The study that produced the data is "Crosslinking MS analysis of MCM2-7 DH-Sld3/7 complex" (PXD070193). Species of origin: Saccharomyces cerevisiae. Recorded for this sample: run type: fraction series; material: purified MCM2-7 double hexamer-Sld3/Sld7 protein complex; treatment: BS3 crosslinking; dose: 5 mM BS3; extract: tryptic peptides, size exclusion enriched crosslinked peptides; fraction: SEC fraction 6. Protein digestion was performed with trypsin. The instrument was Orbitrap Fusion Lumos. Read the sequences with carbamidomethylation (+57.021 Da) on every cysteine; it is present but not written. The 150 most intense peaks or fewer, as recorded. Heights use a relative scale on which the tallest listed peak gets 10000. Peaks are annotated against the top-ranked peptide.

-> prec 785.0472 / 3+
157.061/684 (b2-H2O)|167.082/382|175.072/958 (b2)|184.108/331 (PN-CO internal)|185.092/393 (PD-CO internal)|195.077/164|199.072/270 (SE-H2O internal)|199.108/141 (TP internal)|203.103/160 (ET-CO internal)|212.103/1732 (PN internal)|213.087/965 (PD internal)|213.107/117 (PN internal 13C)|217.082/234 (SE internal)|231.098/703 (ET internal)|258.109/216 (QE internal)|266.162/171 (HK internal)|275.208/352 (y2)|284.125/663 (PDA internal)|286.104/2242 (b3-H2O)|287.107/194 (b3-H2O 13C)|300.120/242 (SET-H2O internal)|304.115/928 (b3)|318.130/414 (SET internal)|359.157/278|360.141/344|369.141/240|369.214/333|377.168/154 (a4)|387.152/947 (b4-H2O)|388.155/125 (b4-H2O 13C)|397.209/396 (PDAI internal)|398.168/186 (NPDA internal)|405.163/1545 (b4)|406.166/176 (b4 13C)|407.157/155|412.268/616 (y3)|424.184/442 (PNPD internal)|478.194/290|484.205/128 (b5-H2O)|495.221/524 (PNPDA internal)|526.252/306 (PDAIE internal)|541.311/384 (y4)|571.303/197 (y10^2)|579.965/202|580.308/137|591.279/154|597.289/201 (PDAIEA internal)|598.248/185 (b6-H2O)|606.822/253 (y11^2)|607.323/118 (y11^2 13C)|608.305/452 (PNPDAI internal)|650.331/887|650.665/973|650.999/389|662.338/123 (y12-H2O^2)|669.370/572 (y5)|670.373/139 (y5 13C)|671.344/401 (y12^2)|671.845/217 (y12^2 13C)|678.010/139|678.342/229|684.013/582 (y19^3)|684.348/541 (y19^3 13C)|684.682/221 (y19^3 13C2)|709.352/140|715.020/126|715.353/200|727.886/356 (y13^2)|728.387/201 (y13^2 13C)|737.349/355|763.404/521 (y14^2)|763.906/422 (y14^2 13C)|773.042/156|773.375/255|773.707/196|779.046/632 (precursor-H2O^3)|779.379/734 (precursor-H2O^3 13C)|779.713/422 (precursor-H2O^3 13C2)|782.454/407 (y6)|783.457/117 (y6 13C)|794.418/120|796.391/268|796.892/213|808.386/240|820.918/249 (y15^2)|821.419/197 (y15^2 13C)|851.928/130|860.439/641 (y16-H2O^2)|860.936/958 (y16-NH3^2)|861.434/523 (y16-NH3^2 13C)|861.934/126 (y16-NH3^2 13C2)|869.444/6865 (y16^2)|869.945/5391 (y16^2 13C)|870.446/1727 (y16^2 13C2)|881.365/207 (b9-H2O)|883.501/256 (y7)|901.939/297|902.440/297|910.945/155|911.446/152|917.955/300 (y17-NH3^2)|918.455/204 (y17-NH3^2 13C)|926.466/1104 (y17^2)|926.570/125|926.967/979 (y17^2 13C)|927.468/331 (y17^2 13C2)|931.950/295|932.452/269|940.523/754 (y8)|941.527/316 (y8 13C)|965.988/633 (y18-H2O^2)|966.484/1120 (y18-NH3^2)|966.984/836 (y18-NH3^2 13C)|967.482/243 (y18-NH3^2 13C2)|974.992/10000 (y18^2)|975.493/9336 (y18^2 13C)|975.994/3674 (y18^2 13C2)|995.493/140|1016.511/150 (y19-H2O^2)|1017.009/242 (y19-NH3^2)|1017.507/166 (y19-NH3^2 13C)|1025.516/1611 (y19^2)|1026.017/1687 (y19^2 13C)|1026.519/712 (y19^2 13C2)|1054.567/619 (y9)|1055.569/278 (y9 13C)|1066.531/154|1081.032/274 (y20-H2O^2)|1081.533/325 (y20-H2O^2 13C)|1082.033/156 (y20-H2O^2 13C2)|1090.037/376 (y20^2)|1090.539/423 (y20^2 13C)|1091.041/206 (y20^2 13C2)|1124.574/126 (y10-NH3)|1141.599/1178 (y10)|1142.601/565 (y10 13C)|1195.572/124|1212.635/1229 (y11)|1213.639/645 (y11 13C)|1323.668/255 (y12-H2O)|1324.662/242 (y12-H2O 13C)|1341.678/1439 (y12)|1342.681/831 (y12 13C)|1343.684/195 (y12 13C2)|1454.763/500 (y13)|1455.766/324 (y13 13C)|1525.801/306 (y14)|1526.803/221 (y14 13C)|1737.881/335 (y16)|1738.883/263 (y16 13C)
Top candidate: SSETPNPDAIEASNGTIQEHKK
How sure: near certain
Error: +0.2 ppm
Explained intensity: 90%
Bonds covered: 19 of 21
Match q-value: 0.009
From protein: DNA replication regulator SLD3 (SLD3, P53135)
Taxon: Saccharomyces cerevisiae
Neutral mass: 2352.120 Da
Specificity: one end was not made by the enzyme
Order not fixed by the main ion series: none